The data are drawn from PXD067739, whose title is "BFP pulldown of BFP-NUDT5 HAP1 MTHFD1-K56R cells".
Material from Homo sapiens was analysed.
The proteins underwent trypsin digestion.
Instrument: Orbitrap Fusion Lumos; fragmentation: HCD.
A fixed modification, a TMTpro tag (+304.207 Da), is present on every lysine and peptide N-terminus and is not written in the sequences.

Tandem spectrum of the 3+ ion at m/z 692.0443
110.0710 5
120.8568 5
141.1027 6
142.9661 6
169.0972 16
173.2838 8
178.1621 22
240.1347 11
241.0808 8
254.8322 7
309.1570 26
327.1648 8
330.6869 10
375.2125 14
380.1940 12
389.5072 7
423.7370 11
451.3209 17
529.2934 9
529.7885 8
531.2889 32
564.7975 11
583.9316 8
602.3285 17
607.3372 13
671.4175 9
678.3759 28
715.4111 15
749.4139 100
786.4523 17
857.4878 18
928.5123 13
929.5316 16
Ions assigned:
531.2889 → y5
602.3285 → y6
715.4111 → y7
786.4523 → y8
857.4878 → y9
928.5123 → y10
607.3372 → b4
678.3759 → b5
749.4139 → b6
141.1027 → internal-AP-CO
169.0972 → internal-AP
240.1347 → internal-AAP
327.1648 → internal-SAAP
ID: SGASAAPAASAAAALAPSATR
P(correct): 90%
Modifications: only the fixed ones
Molecular formula: C81[13C]7H149N25[15N]2O30
Calculated monoisotopic mass: 2073.1139 Da
Intensity explained: 57%
Bonds covered: 9 of 20
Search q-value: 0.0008
Source protein: Centromere protein V (CENPV, Q7Z7K6)
Neutral mass: 2073.111 Da
Stretches of unproven order: S1-S4, P7-A11, P17-R21